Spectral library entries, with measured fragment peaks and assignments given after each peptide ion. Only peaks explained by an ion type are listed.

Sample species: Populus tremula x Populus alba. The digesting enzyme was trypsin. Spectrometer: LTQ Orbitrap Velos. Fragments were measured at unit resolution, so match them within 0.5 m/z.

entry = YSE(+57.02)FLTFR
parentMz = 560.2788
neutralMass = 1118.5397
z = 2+
n         Peak m/z  intensity assignment
1         957.58    4         y7+ isotope
2         956.53    19        y7+
3         870.52    15        y6+ isotope
4         869.52    51        y6+
5         798.44    4         b6+
6         698.37    7         b5+ isotope
7         697.35    18        b5+
8         684.46    27        y5+ isotope
9         683.41    100       y5+
10        679.26    10        b5-H2O+
11        669.32    6         a5+
12        537.46    17        y4+ isotope
13        536.38    42        y4+
14        437.14    10        b3+
15        426.39    9         y6-H2O++
16        424.28    15        y3+ isotope
17        423.21    51        y3+
18        419.13    58        b3-H2O+
19        322.14    18        y2+
20        251.03    10        b2+
21        175.10    5         y1+
Conf.: 90%

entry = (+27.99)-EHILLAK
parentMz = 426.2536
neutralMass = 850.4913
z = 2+
n         Peak m/z  intensity assignment
1         706.43    3         b6+ isotope
2         705.55    10        b6+
3         634.38    6         b5+
4         558.51    4         y5+ isotope
5         557.47    14        y5+
6         521.38    6         b4+
7         444.39    13        y4+
8         417.31    100       p-H2O++
9         408.16    16        b3+
10        347.76    12        y6++
11        295.13    9         b2+
12        218.13    3         y2+
13        147.09    3         y1+
Conf.: 90%